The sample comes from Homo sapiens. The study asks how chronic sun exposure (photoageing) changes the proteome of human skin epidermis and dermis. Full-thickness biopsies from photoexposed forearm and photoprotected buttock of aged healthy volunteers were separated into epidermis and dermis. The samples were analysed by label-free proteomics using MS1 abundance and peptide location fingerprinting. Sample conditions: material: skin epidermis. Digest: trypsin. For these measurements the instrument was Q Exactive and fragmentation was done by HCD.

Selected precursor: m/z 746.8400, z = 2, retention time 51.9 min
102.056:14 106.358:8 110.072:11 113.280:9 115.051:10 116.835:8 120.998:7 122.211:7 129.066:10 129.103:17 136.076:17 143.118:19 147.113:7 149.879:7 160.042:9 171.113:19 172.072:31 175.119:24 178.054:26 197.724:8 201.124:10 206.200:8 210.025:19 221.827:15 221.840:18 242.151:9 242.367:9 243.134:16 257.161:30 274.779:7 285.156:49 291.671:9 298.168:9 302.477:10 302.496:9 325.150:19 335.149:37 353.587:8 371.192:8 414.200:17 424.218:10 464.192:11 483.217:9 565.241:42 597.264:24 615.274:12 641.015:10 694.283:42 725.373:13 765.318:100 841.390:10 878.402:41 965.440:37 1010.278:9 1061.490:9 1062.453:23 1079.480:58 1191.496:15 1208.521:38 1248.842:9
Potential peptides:
1) (+43.01)-AGLENSLAETEC(+57.02)R (90%)
PTMs: carbamylation on the N-terminus and carbamidomethylation on C12 | Molecular formula: C58H97N19O25S | Explained intensity: 66% | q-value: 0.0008 | Organism: Homo sapiens | Measured neutral mass: 1491.665 Da
Annotation:
765.32 → y6
1079.48 → y9
285.16 → b3
565.24 → y4
694.28 → y5
878.40 → y7
1208.52 → y10
965.44 → y8
335.15 → y2
172.07 → b2
257.16 → a3
597.26 → b6-18
175.12 → y1
1062.45 → y9-17
171.11 → internal-GL
143.12 → internal-GL-28
414.20 → b4
243.13 → internal-LE
1191.50 → y10-17
102.06 → imm E
615.27 → b6
464.19 → y3
115.05 → b1
201.12 → internal-SL
483.22 → y8(2+)